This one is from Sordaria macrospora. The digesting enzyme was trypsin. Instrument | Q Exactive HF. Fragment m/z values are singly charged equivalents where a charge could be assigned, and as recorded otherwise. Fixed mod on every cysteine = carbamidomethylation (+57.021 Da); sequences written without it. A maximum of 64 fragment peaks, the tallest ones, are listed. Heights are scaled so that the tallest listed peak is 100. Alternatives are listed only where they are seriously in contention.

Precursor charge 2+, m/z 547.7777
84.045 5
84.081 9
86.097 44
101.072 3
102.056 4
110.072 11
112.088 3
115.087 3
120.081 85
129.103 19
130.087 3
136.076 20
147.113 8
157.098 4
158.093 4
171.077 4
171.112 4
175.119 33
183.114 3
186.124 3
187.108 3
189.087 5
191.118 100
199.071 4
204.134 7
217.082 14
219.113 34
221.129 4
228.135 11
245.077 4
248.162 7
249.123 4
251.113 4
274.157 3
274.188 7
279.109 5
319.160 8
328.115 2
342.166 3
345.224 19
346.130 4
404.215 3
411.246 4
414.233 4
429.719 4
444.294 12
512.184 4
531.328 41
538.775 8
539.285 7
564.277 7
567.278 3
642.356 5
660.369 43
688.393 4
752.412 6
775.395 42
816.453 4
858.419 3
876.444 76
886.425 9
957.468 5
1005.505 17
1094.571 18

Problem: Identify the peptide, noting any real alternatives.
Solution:
1) AFTDESVAVR (prob. 99%)

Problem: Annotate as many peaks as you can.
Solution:
m/z 175.119: y1+
m/z 274.188: y2+
m/z 345.224: y3+
m/z 444.294: y4+
m/z 531.328: y5+
m/z 660.369: y6+
m/z 775.395: y7+
m/z 876.444: y8+
m/z 219.113: b2+
m/z 158.093: y1-NH3+
m/z 642.356: y6-H2O+
m/z 429.719: y8-H2O++
m/z 1005.505: y9-H2O+
m/z 191.118: a2+
m/z 538.775: prec-H2O++
m/z 171.112: int VA
m/z 187.108: int SV
m/z 189.087: int TD-CO
m/z 199.071: int TD-H2O
m/z 217.082: int TD
m/z 221.129: int FT-CO
m/z 245.077: int DE
m/z 249.123: int FT
m/z 84.045: immonium E-H2O
m/z 102.056: immonium E
m/z 112.088: immonium R-NH3
m/z 120.081: immonium F

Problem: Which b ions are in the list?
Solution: b2.

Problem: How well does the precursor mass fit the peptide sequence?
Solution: The m/z calculates to 547.7775, so the error is +0.4 ppm.